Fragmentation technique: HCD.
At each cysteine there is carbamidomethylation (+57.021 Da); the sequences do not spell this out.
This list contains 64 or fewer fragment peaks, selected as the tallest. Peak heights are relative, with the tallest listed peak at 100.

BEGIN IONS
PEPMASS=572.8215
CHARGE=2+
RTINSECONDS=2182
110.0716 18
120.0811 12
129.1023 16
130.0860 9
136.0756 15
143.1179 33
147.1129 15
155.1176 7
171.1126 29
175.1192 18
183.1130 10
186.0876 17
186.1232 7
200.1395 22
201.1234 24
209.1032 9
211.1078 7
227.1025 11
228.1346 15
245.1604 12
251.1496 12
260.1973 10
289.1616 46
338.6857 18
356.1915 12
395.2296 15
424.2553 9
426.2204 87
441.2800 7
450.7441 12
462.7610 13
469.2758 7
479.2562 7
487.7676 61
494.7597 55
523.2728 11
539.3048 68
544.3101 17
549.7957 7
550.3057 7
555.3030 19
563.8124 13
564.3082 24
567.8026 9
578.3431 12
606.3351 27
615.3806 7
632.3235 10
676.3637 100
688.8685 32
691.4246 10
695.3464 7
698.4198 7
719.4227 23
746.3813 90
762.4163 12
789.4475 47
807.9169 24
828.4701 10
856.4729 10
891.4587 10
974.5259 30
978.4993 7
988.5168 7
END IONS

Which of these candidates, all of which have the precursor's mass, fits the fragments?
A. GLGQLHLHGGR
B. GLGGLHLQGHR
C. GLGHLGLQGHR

A. A count of matched b and y ions gives 18 for A, 6 for B and 6 for C.

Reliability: 0.99
Fragment assignments: 110.0716: imm H; 143.1179: a2; 171.1126: b2; 175.1192: y1; 186.0876: int(GQ); 200.1395: a3; 228.1346: b3; 251.1496: int(LH); 289.1616: y3; 338.6857: y6^2; 356.1915: b4; 395.2296: y7^2; 426.2204: y4; 441.2800: a5; 450.7441: y8-NH3^2; 469.2758: b5; 479.2562: y9-NH3^2; 487.7676: y9^2; 539.3048: y5; 544.3101: y10^2; 563.8124: p-H2O^2; 564.3082: p-NH3^2; 578.3431: a6; 606.3351: b6; 676.3637: y6; 691.4246: a7; 719.4227: b7; 789.4475: y7; 856.4729: b8; 974.5259: y9